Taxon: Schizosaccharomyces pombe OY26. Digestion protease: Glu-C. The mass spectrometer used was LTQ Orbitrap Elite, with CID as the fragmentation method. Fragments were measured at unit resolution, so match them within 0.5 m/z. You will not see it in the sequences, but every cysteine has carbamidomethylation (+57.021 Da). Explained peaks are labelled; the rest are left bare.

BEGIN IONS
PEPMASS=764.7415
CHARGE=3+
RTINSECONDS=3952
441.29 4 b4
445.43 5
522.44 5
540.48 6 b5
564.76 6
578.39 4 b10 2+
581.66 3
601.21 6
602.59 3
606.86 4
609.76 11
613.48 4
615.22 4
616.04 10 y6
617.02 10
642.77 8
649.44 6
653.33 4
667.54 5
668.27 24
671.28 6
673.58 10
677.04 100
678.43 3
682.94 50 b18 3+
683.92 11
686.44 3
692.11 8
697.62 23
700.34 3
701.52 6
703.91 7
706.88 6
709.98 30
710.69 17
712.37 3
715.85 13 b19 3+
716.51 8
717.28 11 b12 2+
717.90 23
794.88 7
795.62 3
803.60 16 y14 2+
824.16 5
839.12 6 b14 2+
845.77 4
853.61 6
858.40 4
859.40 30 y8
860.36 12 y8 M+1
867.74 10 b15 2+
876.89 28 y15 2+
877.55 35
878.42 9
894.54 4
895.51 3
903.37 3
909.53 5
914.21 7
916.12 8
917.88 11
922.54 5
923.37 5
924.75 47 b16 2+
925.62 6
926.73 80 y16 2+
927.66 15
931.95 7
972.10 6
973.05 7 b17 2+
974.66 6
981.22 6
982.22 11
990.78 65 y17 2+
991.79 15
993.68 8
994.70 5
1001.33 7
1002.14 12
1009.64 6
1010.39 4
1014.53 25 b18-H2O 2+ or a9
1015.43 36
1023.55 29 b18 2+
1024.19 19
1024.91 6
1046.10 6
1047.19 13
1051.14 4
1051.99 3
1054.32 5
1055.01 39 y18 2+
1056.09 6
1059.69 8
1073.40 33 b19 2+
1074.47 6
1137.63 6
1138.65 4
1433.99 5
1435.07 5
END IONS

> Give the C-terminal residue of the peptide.
Glutamate, E.

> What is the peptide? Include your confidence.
{"AIQKVFARQIYDSRGNPTVE": "99%"}